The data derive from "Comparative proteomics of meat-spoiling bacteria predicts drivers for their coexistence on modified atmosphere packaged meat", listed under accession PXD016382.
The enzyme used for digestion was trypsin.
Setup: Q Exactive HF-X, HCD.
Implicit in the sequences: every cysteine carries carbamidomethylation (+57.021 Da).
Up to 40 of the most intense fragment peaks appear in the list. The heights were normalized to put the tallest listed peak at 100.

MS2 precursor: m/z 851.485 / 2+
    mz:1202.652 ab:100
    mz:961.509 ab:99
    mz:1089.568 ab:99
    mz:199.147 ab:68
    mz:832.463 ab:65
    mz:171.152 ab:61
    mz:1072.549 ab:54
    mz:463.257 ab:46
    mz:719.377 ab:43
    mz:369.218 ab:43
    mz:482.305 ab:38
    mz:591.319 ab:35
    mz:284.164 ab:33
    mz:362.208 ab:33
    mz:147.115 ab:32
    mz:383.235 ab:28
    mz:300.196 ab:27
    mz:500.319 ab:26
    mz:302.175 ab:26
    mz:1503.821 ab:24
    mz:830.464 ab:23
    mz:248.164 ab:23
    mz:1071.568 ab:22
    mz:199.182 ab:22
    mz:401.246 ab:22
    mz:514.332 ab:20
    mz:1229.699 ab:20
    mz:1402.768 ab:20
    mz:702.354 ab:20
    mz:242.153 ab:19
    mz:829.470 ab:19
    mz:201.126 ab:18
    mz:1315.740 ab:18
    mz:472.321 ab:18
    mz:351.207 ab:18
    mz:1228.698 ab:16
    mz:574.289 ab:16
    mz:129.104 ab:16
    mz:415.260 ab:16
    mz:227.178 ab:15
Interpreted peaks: 147.12 = y1, 248.16 = y2, 362.21 = y3, 463.26 = y4, 591.32 = y5, 719.38 = y6, 832.46 = y7, 961.51 = y8, 1089.57 = y9, 1202.65 = y10, 1315.74 = y11, 1402.77 = y12, 1503.82 = y13, 199.15 = b2, 300.20 = b3, 500.32 = b5, 129.10 = y1-18, 574.29 = y5-17, 702.35 = y6-17, 1072.55 = y9-17, 369.22 = b4-18, 482.31 = b5-18, 171.15 = a2, 472.32 = a5, 199.18 = internal-LL-28, 201.13 = internal-VT, 227.18 = internal-LL, 242.15 = internal-LQ, 284.16 = internal-TSL-18, 302.18 = internal-TSL, 401.25 = internal-VTSL, 415.26 = internal-TSLL
Possible sequences:
1. VVTSLLQELQQTNTK [99%]
Elemental formula: C73H128N20O26
Theoretical neutral mass: 1700.9309 Da
Explained intensity: 88%
Backbone bonds with an ion: 13 of 14
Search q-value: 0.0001
Protein: acetyl-CoA C-acetyltransferase (RAK27_11095, A0AAW9K0D9)
Protein positions: 354-368
Taxon: Carnobacterium maltaromaticum
Residues whose order the peaks leave open: none